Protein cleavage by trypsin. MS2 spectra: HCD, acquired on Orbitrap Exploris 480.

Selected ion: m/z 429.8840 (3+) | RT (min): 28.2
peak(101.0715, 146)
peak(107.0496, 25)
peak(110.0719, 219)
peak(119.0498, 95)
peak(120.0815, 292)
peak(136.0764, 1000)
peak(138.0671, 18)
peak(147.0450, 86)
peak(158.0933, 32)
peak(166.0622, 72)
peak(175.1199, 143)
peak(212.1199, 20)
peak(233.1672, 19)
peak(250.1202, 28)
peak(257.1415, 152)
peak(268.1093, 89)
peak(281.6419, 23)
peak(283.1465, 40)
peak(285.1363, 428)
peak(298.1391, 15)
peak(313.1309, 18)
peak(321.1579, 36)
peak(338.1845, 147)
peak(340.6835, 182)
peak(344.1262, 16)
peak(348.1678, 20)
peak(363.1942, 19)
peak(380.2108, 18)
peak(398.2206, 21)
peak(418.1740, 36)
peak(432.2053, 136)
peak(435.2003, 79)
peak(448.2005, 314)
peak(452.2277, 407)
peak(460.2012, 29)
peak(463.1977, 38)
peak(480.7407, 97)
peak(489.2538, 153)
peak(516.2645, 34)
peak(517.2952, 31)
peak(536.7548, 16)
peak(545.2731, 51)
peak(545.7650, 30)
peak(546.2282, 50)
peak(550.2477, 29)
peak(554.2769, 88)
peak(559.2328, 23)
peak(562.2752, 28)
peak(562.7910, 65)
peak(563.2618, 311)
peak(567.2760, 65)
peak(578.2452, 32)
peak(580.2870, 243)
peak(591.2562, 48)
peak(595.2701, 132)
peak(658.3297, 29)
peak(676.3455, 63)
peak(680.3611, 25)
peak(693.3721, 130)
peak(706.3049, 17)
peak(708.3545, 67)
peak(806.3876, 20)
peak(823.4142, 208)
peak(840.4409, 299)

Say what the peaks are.
175.1199: y1, 338.1845: y2, 452.2277: y3, 580.2870: y4, 693.3721: y5, 840.4409: y6, 489.2538: y7²⁺, 562.7910: y8²⁺, 448.2005: b3, 595.2701: b4, 298.1391: b4²⁺, 708.3545: b5, 158.0933: y1-NH3, 321.1579: y2-NH3, 435.2003: y3-NH3, 562.2752: y4-H2O, 563.2618: y4-NH3, 676.3455: y5-NH3, 823.4142: y6-NH3, 480.7407: y7-NH3²⁺, 554.2769: y8-NH3²⁺, 283.1465: a2, 567.2760: a4, 680.3611: a5, 257.1415: internal-FH-CO, 285.1363: internal-FH, 398.2206: internal-HFL, 432.2053: internal-FHF, 101.0715: Imm-Q, 110.0719: Imm-H, 120.0815: Imm-F, 136.0764: Imm-Y

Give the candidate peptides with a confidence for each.
* YFHFLQNYR (0.99)

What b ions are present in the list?
b3, b4 and b5.

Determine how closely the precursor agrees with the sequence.
The computed m/z is 429.8805; the error is therefore +8.2 ppm.

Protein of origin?
asparagine synthase (glutamine-hydrolyzing) (asnB, A0A4P6HQK1, Solidesulfovibrio carbinolicus), residues 388 to 396.

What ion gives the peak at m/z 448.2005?
m/z 448.2005 corresponds to b3, i.e. the first 3 residues (YFH), charge 1+.